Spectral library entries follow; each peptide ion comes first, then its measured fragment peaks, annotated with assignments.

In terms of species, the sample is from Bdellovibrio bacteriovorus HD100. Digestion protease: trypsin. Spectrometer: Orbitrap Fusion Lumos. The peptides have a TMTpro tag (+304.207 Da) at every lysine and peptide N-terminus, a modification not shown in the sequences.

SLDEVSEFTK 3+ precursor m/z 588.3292
110.071	329	?
217.082	59	?
226.822	505	?
230.170	128	?
305.214	214	intact tag
323.225	244	?
359.714	66	?
376.252	61	?
388.288	124	?
390.304	129	?
418.298	332	?
442.274	114	?
451.319	717	y1
475.320	999	?
505.333	113	b2
509.305	235	?
548.374	171	?
552.367	495	y2
556.314	129	?
560.409	497	?
582.363	62	?
594.396	73	?
620.357	336	b3
622.389	351	?
641.858	120	?
690.383	352	?
699.436	176	y3
721.403	84	a4
735.472	310	?
740.907	71	?
749.400	670	b4
758.508	85	?
848.468	115	b5
917.491	144	b6-H2O
935.505	71	b6
960.490	59	?
1057.541	59	?
1064.546	60	b7
1220.623	66	?
1224.634	87	?
Certainty: 98%